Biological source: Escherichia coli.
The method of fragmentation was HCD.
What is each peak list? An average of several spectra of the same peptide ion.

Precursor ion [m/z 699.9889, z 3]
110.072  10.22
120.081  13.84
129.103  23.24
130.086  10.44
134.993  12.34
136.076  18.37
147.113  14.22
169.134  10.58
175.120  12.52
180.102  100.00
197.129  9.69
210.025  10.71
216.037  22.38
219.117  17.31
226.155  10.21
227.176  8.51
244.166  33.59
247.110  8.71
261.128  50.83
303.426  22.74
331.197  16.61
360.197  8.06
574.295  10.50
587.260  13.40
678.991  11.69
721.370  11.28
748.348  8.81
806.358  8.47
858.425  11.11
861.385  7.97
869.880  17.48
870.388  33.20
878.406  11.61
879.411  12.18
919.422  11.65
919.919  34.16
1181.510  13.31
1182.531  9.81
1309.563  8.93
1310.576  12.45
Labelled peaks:
- immonium H, 110.072
- immonium F, 120.081
- y1-H2O, 129.103
- y1-NH3, 130.086
- immonium Y, 136.076
- y1, 147.113
- b2-CH4SO, 197.129
- y2-H2O, 226.155
- y2, 244.166
- b2, 261.128
- y3, 331.197
- b3, 360.197
- y5, 574.295
- y6, 721.370
- y12++, 748.348
- y7, 858.425
- y15-NH3++, 861.385
- y15++, 869.880
- y15++ isotope, 870.388
- y16++, 919.422
- y9, 1181.510
- y9 isotope, 1182.531
- y10, 1309.563
- y10 isotope, 1310.576
Proposed sequence: IM(ox)VGADSVQC(cam)YHFGWSPK [high, 99%]
Modified residues: oxidation on M2 and carbamidomethylation on C10
Calculated mass: 2096.9448 Da
Matched intensity: 54%
Order taken from the database: I1-M2, G4-D6, S7-V8, C10-Y11, G14-W15